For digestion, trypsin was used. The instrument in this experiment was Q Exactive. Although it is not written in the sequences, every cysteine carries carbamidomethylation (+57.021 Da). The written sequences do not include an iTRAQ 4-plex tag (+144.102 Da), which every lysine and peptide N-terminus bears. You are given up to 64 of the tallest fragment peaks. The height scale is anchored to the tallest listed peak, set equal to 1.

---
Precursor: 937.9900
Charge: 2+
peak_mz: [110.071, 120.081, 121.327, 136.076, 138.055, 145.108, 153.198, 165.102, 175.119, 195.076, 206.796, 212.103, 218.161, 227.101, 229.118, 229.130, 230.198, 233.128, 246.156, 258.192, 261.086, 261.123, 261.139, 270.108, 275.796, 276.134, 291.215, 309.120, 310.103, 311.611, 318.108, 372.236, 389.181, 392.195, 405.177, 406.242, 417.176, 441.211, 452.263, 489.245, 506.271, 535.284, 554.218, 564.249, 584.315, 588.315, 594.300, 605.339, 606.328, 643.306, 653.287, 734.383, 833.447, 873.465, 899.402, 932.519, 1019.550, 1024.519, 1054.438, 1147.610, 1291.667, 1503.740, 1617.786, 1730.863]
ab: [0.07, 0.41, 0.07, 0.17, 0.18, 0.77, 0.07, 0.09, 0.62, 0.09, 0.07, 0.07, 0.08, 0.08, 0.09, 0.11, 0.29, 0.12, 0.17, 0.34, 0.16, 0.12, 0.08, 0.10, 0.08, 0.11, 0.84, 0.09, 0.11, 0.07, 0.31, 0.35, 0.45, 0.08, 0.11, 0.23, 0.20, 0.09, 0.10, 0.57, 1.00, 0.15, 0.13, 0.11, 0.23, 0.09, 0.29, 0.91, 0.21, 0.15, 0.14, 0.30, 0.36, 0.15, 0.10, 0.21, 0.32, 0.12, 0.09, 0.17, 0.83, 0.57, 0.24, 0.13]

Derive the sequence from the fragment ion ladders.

Precursor record: m/z 937.9900 | charge 2+ | neutral mass 1873.965 Da.

y series from the C-terminal end, starting value H2O + H+ (19.018):
y1 175.119: +156.101 = R
y2 246.156: +71.037 = A
y4 506.271: +260.115 = a gap that could be L/I + M(+15.99), or P + Y
y5 605.339: +99.068 = V
y6 734.383: +129.044 = E
y7 833.447: +99.064 = V
y8 932.519: +99.072 = V
y9 1019.550: +87.031 = S
y10 1147.610: +128.060 = Q
y12 1291.667: +144.057 = a gap that could be G + S
y14 1503.740: +212.073 = a gap that could be D + P
y15 1617.786: +114.046 = N
Subtract the last y ion from the whole peptide (MH+): 257.19 = L/I with the terminal +144.10

Start at 1.007 (a proton) and follow the b series from the N-terminus:
b1 258.192: +257.185 = L/I with the terminal +144.10
b2 372.236: +114.044 = N
b4 584.315: +212.079 = a gap that could be D + P

The steps fix LN{212.079}{144.057}QSVVEV{260.115}AR, where a mass stands for residues that they leave open. Any L could be I.

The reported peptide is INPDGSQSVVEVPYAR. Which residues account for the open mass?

The gap of 212.079 is PD, calculated 212.080.
The gap of 144.057 is GS, calculated 144.053.
The gap of 260.115 is PY, calculated 260.116.
Total: 1873.966 Da calculated, 1873.965 Da from the precursor.

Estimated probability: 0.99
What each peak is: 136.076: Y immonium, 145.108: cleaved tag, 175.119: y1, 212.103: internal NP, 229.118: internal VE, 229.130: y2-NH3, 230.198: a1, 233.128: internal PY-CO, 246.156: y2, 258.192: b1, 261.123: internal PY, 270.108: internal PDG, 372.236: b2, 392.195: y3-NH3, 452.263: b3-NH3, 489.245: y4-NH3, 506.271: y4, 584.315: b4, 588.315: y5-NH3, 605.339: y5, 734.383: y6, 833.447: y7, 932.519: y8, 1019.550: y9, 1024.519: b9-H2O, 1147.610: y10, 1291.667: y12, 1503.740: y14, 1617.786: y15